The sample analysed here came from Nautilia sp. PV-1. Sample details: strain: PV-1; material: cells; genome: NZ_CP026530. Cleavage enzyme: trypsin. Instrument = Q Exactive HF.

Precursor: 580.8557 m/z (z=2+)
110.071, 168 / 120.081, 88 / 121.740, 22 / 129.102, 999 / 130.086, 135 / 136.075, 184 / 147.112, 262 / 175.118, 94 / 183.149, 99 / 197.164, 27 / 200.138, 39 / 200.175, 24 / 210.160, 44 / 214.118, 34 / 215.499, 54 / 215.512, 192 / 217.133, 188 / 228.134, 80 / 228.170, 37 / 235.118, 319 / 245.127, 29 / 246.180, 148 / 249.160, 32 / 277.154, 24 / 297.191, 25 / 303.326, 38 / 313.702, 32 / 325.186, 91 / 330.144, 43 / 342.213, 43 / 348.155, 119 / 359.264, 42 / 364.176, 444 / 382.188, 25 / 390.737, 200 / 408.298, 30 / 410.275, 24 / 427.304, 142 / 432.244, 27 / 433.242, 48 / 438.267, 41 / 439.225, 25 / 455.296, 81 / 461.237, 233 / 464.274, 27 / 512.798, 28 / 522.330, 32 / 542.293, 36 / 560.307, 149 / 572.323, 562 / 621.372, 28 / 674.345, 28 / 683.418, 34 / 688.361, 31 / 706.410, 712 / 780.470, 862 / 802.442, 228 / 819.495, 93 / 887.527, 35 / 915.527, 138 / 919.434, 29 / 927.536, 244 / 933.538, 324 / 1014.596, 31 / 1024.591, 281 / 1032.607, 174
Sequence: KVNIPSYLVK
Probability: 99%
PTMs: none; Formula: C55H93N13O14; Calculated monoisotopic mass: 1159.6965 Da; Bond coverage: 8 of 9; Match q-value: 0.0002; Observed mass: 1159.697 Da; Residues the ladder does not order: P5-S6
Peak assignments:
mz,ion
147.112,y_1
246.180,y_2
359.264,y_3
522.330,y_4
706.410,y_6
819.495,y_7
933.538,y_8
1032.607,y_9
228.170,b_2
342.213,b_3
455.296,b_4
802.442,b_7
915.527,b_8
1014.596,b_9
129.102,y_1-H2O
130.086,y_1-NH3
210.160,b_2-H2O
325.186,b_3-NH3
438.267,b_4-NH3
621.372,b_6-H2O
200.175,a_2
427.304,a_4
887.527,a_8
330.144,internal PSY-H2O
348.155,internal PSY
461.237,internal IPSY
560.307,internal PSYLV
136.075,imm Y